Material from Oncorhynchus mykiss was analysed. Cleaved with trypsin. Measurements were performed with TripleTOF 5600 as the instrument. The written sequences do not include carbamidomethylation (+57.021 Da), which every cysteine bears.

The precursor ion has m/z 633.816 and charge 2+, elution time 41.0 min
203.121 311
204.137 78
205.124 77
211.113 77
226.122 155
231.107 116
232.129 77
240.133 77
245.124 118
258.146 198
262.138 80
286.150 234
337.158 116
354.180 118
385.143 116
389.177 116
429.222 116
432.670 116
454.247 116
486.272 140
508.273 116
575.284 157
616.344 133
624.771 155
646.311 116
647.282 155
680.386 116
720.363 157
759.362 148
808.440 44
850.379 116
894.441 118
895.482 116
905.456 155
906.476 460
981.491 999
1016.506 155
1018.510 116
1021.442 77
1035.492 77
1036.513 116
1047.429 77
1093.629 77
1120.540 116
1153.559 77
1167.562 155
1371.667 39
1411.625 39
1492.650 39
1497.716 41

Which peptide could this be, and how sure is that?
{"VWSEKEFVDK": "90%"}

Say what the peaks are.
{"262.138": "y(2)", "508.273": "y(4)", "894.441": "y(7)", "981.491": "y(8)", "1167.562": "y(9)", "286.150": "b(2)", "759.362": "b(6)", "1120.540": "b(9)", "575.284": "y(9)-H2O²⁺"}

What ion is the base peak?
Ion y(8) is the peak at m/z 981.491: the last 8 residues (SEKEFVDK), charge 1+.

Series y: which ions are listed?
y2, y4, y7, y8 and y9.

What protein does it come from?
Leukotriene A(4) hydrolase (A0A8C7RE71), residues 224 to 233 (not unique: other genes encoding it, 1).

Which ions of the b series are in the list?
b2, b6 and b9.